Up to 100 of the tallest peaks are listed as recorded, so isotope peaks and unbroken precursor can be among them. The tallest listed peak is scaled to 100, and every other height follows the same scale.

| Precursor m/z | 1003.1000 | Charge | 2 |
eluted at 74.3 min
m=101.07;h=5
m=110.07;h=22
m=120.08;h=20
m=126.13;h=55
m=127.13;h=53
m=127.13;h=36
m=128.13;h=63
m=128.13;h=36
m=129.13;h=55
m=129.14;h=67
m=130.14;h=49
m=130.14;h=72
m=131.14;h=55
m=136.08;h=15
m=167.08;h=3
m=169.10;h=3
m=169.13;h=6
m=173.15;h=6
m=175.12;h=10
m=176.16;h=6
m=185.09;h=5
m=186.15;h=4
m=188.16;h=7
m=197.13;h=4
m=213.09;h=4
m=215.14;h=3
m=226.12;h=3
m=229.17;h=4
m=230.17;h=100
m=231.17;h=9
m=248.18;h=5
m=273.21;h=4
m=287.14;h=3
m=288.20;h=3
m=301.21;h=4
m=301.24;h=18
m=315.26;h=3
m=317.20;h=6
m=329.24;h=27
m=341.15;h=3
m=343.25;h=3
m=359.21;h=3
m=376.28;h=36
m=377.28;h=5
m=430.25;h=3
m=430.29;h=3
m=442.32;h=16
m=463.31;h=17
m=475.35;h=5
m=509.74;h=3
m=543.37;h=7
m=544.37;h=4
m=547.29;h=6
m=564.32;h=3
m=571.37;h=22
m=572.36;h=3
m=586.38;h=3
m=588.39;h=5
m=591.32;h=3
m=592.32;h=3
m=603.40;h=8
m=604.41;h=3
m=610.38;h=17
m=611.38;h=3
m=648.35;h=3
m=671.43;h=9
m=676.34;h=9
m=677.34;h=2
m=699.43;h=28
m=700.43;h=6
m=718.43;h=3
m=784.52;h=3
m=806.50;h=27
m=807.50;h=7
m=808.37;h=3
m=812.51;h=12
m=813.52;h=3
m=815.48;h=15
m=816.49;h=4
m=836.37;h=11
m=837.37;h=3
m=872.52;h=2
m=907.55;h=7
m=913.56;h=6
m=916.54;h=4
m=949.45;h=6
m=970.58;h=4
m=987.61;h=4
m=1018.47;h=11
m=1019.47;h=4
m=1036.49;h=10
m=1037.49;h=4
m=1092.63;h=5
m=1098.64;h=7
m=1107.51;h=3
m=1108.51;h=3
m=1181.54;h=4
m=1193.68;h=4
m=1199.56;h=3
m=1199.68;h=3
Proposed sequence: [TMT6plex]-VLEQLTGQTPVFSK[TMT6plex] - 90%
PTMs: a TMT 6/10/11-plex tag on the N-terminus and a TMT 6/10/11-plex tag on K14
Chemical formula: C86[13C]8H155N19[15N]2O26
Error: +9.6 ppm
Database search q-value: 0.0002
Observed mass: 2004.185 Da
Residues whose order the peaks leave open: P10-V11
Annotation: immonium Q at 101.07, immonium F at 120.08, reporter at 126.13, reporter at 127.13, reporter at 127.13, reporter at 128.13, reporter at 128.13, reporter at 129.13, reporter at 129.14, reporter at 130.14, reporter at 130.14, reporter at 131.14, whole tag at 230.17, whole tag M+1 at 231.17, internal TGQ at 287.14, a_1 at 301.24, b_1 at 329.24, y_1 at 376.28, y_1 M+1 at 377.28, b_2 at 442.32, y_2 at 463.31, a_3 at 543.37, a_3 M+1 at 544.37, b_3 at 571.37, y_3 at 610.38, y_3 M+1 at 611.38, a_4 at 671.43, b_4 at 699.43, b_4 M+1 at 700.43, a_5 at 784.52, y_5 at 806.50, y_5 M+1 at 807.50, b_5 at 812.51, b_5 M+1 at 813.52, y_6 at 907.55, b_6 at 913.56, b_7 at 970.58, y_8 at 1092.63, b_8 at 1098.64, y_9 at 1193.68, b_9 at 1199.68
Further peaks fit a co-eluting peptide: [TMT6plex]-STEEC[Carbamidomethyl]LSYFGVSETTGLTPDQVK[TMT6plex], 3+, precursor 1002.84. Ions: y_2 at 475.35, b_3 at 547.29, y_3 at 603.40, b_4 at 676.34, y_4 at 718.43, y_5 at 815.48, b_5 at 836.37, y_6 at 916.54, b_6 at 949.45, b_7 at 1036.49

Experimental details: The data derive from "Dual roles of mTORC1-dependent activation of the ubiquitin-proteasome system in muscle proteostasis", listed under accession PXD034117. The biological material was derived from Mus musculus. The sample: material: skeletal muscle. Digest: trypsin. Note that the instrument was Q Exactive HF.